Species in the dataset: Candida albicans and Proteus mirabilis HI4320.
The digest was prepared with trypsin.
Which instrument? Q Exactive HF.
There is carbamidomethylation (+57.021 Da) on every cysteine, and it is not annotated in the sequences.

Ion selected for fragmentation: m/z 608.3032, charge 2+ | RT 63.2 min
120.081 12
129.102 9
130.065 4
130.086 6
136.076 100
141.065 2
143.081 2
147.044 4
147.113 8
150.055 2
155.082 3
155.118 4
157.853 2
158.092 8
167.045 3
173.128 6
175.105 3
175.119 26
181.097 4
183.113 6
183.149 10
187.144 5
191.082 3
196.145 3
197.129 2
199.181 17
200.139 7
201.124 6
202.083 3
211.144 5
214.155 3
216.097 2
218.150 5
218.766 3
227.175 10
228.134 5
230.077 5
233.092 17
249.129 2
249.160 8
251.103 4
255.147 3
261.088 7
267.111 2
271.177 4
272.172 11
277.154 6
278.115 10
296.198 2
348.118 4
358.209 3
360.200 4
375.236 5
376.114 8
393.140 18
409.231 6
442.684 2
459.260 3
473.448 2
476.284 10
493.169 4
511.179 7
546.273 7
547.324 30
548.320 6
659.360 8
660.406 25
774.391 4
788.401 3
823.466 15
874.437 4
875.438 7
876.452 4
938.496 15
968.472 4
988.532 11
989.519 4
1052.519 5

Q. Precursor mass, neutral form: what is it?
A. The expression (m/z − 1.00728) × 2 evaluates to 1214.592 Da.

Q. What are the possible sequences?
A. YNDYLATSLR - 0.99

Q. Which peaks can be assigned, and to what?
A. immonium Y at 136.076, y5 at 547.324, y1 at 175.119, y6 at 660.406, b3 at 393.140, y7 at 823.466, y8 at 938.496, y4 at 476.284, b2 at 278.115, b3-NH3 at 376.114, int. YL-CO at 249.160, y1-NH3 at 158.092, b2-NH3 at 261.088, int. SL-CO at 173.128, int. SL-H2O at 183.113, int. SL at 201.124, int. YL at 277.154, y3 at 375.236, int. ND at 230.077, y2-NH3 at 271.177, y3-NH3 at 358.209, y4-NH3 at 459.260, int. ND-CO at 202.083

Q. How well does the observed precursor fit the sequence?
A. Taking 608.3039 as the calculated m/z, the error equals -1.1 ppm.

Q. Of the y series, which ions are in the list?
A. y1, y3, y4, y5, y6, y7 and y8.

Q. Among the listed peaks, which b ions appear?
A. b2 and b3.

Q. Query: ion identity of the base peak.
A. m/z 136.076: immonium Y, the immonium ion of tyrosine.